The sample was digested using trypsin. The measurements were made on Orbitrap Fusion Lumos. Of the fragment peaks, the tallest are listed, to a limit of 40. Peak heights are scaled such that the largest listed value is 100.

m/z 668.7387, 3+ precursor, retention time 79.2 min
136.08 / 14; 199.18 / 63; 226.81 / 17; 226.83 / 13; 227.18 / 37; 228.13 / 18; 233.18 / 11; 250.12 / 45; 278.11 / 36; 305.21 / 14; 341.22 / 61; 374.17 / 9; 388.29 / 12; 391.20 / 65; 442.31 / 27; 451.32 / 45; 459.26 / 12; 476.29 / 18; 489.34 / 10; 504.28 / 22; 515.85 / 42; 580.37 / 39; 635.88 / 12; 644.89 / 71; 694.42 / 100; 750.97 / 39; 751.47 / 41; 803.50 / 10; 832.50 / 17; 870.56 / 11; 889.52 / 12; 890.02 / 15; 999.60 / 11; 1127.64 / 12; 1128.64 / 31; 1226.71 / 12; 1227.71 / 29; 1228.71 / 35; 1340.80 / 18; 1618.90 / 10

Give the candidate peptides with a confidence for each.
LINYLVEEFK[TMTpro]K[TMTpro] (99%)

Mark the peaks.
mz,ion
694.42,y6++
644.89,y5++
391.20,internal-INY
199.18,a2
341.22,b3
451.32,y1
250.12,internal-NY-CO
515.85,y3++
751.47,y7++ isotope
750.97,y7++
580.37,y4++
227.18,b2
278.11,internal-NY
442.31,y2++
504.28,b4
476.29,a4
228.13,internal-IN
832.50,y8++
890.02,y9++ isotope
136.08,imm. Y
305.21,whole tag
635.88,y5-H2O++
889.52,y9++

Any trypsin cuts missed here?
Yes, 1; the enzyme did not cut after K10.

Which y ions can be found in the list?
y1, y2, y3, y4, y5, y6, y7, y8 and y9.

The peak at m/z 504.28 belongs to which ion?
m/z 504.28 represents b4, namely the first 4 residues (LINY), charge 1+.